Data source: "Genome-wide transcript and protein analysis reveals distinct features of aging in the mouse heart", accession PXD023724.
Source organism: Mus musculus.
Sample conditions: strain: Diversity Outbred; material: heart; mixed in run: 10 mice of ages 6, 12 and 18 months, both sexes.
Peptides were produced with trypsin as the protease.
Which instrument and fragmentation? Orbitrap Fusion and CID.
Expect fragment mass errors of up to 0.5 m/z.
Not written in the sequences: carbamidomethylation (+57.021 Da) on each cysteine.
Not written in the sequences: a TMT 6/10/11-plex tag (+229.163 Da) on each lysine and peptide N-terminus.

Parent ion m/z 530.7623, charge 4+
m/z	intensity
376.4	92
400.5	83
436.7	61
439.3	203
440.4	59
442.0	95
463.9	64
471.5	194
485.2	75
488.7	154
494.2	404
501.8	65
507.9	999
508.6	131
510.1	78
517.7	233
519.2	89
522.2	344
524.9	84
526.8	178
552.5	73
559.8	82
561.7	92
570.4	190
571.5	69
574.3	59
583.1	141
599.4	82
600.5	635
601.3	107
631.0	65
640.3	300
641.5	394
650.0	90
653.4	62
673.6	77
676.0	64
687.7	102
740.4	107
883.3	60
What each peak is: none made
ID: none found
Observed mass: 2119.020 Da